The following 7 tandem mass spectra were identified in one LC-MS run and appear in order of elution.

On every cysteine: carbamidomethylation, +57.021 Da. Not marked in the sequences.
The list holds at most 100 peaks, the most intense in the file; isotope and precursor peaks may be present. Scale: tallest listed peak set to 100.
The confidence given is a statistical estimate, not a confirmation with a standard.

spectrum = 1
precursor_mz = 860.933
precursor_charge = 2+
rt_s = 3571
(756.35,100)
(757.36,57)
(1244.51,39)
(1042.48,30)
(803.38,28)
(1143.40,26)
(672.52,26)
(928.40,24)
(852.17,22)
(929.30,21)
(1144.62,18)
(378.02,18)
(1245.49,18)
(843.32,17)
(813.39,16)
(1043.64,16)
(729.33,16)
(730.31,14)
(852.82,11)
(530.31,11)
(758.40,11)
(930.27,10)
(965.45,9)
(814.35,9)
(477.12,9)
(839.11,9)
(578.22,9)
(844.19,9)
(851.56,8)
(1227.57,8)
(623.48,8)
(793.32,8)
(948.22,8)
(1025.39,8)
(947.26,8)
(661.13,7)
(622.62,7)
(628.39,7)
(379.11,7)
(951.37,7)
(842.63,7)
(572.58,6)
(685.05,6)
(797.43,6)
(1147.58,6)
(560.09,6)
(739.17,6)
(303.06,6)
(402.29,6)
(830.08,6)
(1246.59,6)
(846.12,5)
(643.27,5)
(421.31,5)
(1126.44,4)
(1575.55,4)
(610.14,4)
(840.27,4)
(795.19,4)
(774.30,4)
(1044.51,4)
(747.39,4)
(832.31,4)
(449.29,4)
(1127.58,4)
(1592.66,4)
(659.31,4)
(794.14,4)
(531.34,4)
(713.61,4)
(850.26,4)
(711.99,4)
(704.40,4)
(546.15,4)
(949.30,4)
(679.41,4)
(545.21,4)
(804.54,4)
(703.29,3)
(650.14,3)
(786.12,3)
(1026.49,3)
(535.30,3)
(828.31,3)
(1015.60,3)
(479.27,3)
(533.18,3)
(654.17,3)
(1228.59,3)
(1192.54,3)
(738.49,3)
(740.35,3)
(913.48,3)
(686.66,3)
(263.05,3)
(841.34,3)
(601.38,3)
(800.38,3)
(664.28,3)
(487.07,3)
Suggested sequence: DFDVTTNATPEQVRK - 0.99
Bonds covered: 12 of 14
Residues whose order the peaks leave open: A8-T9, R14-K15
Identified fragments: b(2) (263.05), y(2) (303.06), b(3) (378.02), b(3) isotope (379.11), y(3) (402.29), b(4) (477.12), y(4) (530.31), y(4) isotope (531.34), b(5)-H2O (560.09), b(5) (578.22), y(5) (659.31), b(6)-H2O (661.13), y(12)^2 (672.52), y(6) (756.35), y(6) isotope (757.36), b(7) (793.32), b(7) isotope (794.14), y(14)^2 (803.38), parent-H2O^2 (852.17), parent-NH3^2 (852.82), y(8) (928.40), b(9)-H2O (947.26), b(9)-NH3 (948.22), b(9)-NH3 isotope (949.30), b(9) (965.45), y(9) (1042.48), y(9) isotope (1043.64), y(10) (1143.40), y(11)-NH3 (1227.57), y(11)-NH3 isotope (1228.59), y(11) (1244.51), y(11) isotope (1245.49)

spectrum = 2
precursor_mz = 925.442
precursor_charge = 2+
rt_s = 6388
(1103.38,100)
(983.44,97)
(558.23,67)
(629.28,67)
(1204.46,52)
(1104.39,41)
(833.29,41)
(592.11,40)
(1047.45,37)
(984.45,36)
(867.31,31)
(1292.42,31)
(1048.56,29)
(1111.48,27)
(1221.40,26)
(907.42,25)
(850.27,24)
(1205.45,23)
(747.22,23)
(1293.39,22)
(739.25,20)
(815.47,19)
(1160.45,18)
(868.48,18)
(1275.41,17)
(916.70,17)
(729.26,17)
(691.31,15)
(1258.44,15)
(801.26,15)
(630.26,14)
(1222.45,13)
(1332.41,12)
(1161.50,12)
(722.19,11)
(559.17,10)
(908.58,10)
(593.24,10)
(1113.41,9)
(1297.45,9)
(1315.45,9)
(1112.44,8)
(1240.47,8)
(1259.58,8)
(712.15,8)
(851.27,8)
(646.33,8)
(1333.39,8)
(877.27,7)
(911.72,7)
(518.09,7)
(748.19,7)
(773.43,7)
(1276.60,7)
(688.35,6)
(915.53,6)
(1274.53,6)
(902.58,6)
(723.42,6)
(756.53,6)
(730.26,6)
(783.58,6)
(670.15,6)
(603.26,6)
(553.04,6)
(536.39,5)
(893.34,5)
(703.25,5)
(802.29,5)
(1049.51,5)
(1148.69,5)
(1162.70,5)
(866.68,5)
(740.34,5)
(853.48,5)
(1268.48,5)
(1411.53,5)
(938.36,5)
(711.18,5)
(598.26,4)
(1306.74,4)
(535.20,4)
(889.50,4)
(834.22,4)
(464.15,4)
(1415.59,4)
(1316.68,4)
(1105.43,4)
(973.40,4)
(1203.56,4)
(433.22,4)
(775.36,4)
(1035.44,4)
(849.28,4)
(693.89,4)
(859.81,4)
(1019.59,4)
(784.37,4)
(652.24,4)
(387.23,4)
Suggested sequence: FYQNWQPAWAPGTQR - 0.99
Bonds covered: 7 of 14
Residues whose order the peaks leave open: F1-Q3, P7-A8, P11-R15
Identified fragments: y(3)-NH3 (387.23), b(4)-H2O (535.20), y(5) (558.23), y(5) isotope (559.17), y(6) (629.28), y(6) isotope (630.26), a(5) (711.18), b(5)-NH3 (722.19), b(5) (739.25), b(5) isotope (740.34), y(7) (815.47), b(6)-H2O (849.28), b(6)-NH3 (850.27), b(6)-NH3 isotope (851.27), b(6) (867.31), b(6) isotope (868.48), parent-H2O^2 (916.70), y(9) (983.44), y(9) isotope (984.45), b(8) (1035.44), y(10) (1111.48), y(10) isotope (1112.44), b(9)-H2O (1203.56), b(9)-NH3 (1204.46), b(9)-NH3 isotope (1205.45), b(9) (1221.40), b(9) isotope (1222.45), b(10)-H2O (1274.53), b(10)-NH3 (1275.41), b(10)-NH3 isotope (1276.60), b(10) (1292.42), b(10) isotope (1293.39), y(11) (1297.45), y(12) (1411.53)

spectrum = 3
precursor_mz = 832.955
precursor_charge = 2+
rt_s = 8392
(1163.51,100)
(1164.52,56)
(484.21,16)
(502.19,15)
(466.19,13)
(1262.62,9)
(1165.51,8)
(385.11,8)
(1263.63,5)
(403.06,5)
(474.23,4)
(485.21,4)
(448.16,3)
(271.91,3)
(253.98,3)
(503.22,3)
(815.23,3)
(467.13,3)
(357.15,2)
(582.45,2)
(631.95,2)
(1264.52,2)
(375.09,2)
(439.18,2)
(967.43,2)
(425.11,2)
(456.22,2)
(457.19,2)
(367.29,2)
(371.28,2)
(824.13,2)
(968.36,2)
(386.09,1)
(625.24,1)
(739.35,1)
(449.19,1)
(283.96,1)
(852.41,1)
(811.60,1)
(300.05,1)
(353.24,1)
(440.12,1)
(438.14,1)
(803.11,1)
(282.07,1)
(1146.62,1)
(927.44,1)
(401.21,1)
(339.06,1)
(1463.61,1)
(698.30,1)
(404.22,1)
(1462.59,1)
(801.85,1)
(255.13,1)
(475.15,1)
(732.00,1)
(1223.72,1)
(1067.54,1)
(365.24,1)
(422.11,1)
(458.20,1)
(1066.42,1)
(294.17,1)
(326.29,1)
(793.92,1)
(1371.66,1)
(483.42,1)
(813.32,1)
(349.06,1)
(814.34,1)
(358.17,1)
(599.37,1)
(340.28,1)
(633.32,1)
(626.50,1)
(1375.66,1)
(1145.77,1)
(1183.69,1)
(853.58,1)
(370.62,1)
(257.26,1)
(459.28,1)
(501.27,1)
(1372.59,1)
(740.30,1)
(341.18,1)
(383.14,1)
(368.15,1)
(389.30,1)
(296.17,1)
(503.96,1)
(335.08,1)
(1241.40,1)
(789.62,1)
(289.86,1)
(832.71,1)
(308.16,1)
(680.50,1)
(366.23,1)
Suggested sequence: TTSIVPVDLNSLMFK - 0.99
Bonds covered: 4 of 14
Residues whose order the peaks leave open: T1-I4, P6-V7, D8-L12, M13-K15
Identified fragments: b(3)-H2O (271.91), a(4) (375.09), b(4)-H2O (385.11), b(4)-H2O isotope (386.09), b(4) (403.06), b(4) isotope (404.22), y(3) (425.11), a(5) (474.23), b(5)-H2O (484.21), b(5) (502.19), b(5) isotope (503.22), y(10)^2 (582.45), y(11)^2 (631.95), y(8) (967.43), y(8) isotope (968.36), y(10) (1163.51), y(10) isotope (1164.52), y(11) (1262.62), y(11) isotope (1263.63)

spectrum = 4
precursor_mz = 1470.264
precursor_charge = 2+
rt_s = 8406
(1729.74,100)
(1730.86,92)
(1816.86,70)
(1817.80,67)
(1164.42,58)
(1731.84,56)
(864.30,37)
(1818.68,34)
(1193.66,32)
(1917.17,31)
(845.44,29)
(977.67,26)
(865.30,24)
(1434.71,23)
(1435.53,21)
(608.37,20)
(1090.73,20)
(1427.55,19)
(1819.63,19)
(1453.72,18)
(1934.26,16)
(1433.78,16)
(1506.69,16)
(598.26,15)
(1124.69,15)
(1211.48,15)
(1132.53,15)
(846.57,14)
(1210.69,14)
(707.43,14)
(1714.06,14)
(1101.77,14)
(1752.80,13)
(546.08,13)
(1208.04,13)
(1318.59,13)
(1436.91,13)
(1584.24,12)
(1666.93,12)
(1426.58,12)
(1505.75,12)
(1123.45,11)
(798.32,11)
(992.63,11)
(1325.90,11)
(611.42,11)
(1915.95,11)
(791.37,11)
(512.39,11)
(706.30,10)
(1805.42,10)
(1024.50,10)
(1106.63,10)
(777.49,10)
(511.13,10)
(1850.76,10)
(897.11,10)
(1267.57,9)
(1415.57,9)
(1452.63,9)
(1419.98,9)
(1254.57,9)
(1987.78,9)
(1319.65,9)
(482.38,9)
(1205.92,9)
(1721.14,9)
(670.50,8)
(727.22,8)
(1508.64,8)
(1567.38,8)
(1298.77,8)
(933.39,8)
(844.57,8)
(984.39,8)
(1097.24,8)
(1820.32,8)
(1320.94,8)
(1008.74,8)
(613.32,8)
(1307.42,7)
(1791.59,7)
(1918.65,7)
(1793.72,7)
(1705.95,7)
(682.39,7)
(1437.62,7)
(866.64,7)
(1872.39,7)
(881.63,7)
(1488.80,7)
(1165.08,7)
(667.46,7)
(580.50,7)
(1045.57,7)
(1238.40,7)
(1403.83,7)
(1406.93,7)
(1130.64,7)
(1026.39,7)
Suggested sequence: IIDALSPQGEVSPQANNDLLSAGM(+15.99)ELLK - 0.99
Bonds covered: 11 of 27
Residues whose order the peaks leave open: I1-S6, P7-E10, Q14-A15, N16-D18, G23-K28
Identified fragments: b(6) (613.32), a(7) (682.39), y(6) (706.30), y(7) (777.49), y(8) (864.30), y(8) isotope (865.30), y(9) (977.67), b(10) (1024.50), y(10) (1090.73), b(11)-NH3 or y(21)-H2O^2 (1106.63), b(11) (1123.45), y(22)^2 (1164.42), b(12)-NH3 (1193.66), b(12) (1210.69), b(13) (1307.42), y(13)-H2O (1415.57), y(13) (1433.78), b(15)-H2O (1488.80), b(15) (1506.69), y(16) (1729.74), y(16) isotope (1730.86), y(17) (1816.86), y(17) isotope (1817.80), y(18) (1915.95)

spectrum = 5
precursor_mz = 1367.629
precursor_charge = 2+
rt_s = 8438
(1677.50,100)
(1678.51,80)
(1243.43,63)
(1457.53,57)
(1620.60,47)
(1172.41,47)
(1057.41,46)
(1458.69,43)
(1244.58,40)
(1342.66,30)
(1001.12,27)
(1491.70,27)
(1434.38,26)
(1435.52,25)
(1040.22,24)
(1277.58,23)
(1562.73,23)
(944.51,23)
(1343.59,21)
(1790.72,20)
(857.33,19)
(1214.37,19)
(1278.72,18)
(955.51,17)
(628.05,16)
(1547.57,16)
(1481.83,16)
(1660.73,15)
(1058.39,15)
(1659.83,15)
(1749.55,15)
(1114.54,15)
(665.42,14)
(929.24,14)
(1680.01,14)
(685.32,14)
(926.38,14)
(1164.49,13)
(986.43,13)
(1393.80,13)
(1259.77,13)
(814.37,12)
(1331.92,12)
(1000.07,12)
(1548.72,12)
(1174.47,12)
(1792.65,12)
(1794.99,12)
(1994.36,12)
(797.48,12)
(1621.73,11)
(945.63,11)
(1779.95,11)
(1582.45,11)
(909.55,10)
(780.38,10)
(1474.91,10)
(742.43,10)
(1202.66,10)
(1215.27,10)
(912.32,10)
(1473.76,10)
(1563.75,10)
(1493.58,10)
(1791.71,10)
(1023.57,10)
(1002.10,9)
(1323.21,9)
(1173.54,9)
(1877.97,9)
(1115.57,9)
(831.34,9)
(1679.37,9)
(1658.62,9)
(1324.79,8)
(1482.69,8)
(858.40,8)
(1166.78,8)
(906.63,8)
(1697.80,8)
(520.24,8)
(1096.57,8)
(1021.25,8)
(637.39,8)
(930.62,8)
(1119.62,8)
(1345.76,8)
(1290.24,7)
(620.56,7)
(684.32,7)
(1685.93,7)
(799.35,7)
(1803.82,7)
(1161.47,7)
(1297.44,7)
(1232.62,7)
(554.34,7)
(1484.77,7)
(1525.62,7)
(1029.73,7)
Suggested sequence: IIMQTLDELGYDVADAEDNGPDDPK - 0.99
Bonds covered: 10 of 24
Residues whose order the peaks leave open: I1-E8, D18-K25
Identified fragments: y(8) (857.33), y(8) isotope (858.40), b(8)-H2O (926.38), b(8) (944.51), b(8) isotope (945.63), y(9) (986.43), y(10) (1057.41), y(10) isotope (1058.39), b(10)-H2O (1096.57), b(10) (1114.54), b(10) isotope (1115.57), y(11) (1172.41), y(11) isotope (1173.54), y(12) (1243.43), y(12) isotope (1244.58), b(11) (1277.58), b(11) isotope (1278.72), y(13) (1342.66), y(13) isotope (1343.59), y(14) (1457.53), y(14) isotope (1458.69), b(13)-H2O (1473.76), b(13)-H2O isotope (1474.91), b(13) (1491.70), b(14) (1562.73), b(14) isotope (1563.75), y(15) (1620.60), y(15) isotope (1621.73), b(15)-H2O (1659.83), y(16) (1677.50), y(16) isotope (1678.51), y(17) (1790.72), y(17) isotope (1791.71), b(17) (1877.97)

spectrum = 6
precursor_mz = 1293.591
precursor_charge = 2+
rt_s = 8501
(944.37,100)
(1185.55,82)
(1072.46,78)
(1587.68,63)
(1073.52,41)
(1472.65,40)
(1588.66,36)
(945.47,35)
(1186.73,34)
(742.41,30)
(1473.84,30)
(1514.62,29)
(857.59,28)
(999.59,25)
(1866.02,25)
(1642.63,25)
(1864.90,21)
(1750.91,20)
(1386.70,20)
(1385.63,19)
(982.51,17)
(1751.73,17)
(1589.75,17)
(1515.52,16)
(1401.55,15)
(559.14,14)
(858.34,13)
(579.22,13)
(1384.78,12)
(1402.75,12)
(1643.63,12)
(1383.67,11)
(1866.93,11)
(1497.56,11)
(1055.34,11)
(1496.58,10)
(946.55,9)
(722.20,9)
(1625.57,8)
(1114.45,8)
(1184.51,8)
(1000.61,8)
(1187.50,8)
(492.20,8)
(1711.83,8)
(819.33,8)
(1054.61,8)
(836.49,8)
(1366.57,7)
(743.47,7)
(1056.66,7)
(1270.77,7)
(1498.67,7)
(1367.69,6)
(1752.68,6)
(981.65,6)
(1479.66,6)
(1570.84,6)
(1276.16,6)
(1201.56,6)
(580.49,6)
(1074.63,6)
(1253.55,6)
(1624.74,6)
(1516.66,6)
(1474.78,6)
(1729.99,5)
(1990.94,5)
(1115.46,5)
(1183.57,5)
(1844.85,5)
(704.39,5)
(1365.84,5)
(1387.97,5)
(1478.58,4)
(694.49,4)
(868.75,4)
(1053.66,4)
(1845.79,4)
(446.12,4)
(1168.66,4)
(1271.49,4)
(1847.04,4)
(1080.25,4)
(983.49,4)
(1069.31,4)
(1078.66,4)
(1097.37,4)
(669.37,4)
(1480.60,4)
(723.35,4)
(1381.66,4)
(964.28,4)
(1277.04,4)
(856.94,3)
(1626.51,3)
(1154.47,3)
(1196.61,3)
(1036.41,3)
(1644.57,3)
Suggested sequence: DQSDIYNYDSSLLQSDYSGLFR - 0.99
Bonds covered: 13 of 21
Residues whose order the peaks leave open: D1-D4, S11-L12, S15-D16, G19-R22
Identified fragments: b(4) (446.12), y(4) (492.20), b(5) (559.14), y(5) (579.22), b(6)-H2O (704.39), b(6) (722.20), b(6) isotope (723.35), y(6) (742.41), y(6) isotope (743.47), b(7)-NH3 (819.33), y(8) (944.37), y(8) isotope (945.47), y(9) (1072.46), y(9) isotope (1073.52), b(9)-NH3 (1097.37), b(9) (1114.45), b(9) isotope (1115.46), b(10)-NH3 (1184.51), y(10) (1185.55), y(10) isotope (1186.73), b(10) (1201.56), b(11)-NH3 (1271.49), b(12)-H2O (1383.67), y(12) (1385.63), y(12) isotope (1386.70), b(12) (1401.55), y(13) (1472.65), y(13) isotope (1473.84), b(13)-H2O (1496.58), b(13)-NH3 (1497.56), b(13)-NH3 isotope (1498.67), b(13) (1514.62), b(13) isotope (1515.52), y(14) (1587.68), y(14) isotope (1588.66), b(14)-H2O (1624.74), b(14)-NH3 (1625.57), b(14)-NH3 isotope (1626.51), b(14) (1642.63), b(14) isotope (1643.63), b(15)-H2O (1711.83), y(15) (1750.91), y(15) isotope (1751.73), b(16) (1844.85), b(16) isotope (1845.79), y(16) (1864.90), y(16) isotope (1866.02)

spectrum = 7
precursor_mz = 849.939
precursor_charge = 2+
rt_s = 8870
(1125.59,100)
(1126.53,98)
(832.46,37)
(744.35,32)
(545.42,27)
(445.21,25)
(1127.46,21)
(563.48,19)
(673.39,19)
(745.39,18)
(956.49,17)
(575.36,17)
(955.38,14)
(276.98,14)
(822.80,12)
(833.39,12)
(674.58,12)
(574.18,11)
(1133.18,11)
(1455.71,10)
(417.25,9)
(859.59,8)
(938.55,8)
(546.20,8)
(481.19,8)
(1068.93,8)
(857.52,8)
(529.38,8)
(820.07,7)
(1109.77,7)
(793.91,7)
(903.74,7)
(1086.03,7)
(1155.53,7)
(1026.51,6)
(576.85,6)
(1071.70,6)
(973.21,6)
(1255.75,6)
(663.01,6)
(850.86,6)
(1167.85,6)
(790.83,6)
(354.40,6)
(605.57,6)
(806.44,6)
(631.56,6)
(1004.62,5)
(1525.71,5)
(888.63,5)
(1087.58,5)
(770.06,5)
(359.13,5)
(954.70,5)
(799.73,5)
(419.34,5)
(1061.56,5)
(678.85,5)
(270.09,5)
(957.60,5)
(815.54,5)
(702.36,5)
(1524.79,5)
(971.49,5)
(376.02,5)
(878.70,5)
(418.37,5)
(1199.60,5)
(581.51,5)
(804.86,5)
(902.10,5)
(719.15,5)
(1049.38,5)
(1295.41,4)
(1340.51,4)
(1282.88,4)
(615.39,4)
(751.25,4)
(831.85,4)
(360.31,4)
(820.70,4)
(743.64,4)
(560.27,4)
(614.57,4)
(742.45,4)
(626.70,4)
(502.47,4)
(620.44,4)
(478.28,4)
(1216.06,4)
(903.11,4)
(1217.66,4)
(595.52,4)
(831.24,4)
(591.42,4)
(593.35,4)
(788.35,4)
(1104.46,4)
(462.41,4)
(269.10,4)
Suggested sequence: (-17.03)-QSVFEPGNIAQWIAR - 0.99
Bonds covered: 9 of 14
Residues whose order the peaks leave open: Q1-F4, P6-G7, I13-A14
Identified fragments: a(3) (270.09), y(3) (359.13), a(4) (417.25), b(4) (445.21), y(4) (545.42), y(10)^2 (563.48), b(5) (574.18), y(5) (673.39), y(6) (744.35), y(6) isotope (745.39), y(7) (857.52), b(9)-NH3 (938.55), b(9) (955.38), y(8) (971.49), b(10) (1026.51), y(10) (1125.59), b(14) (1524.79), b(14) isotope (1525.71)

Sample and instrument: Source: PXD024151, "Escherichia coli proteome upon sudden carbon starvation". This sample is of Escherichia coli origin. The study compares the proteome of Escherichia coli in exponential growth in LB with cells that were suddenly shifted to carbon-free M9 salts for 4 hours. Each condition has two biological replicates, analysed label-free. Experimental condition: material: cells. The enzyme used for digestion was trypsin. Recorded with CID fragmentation (instrument: LTQ Orbitrap Elite). Fragments were measured at unit resolution, so match them within 0.5 m/z.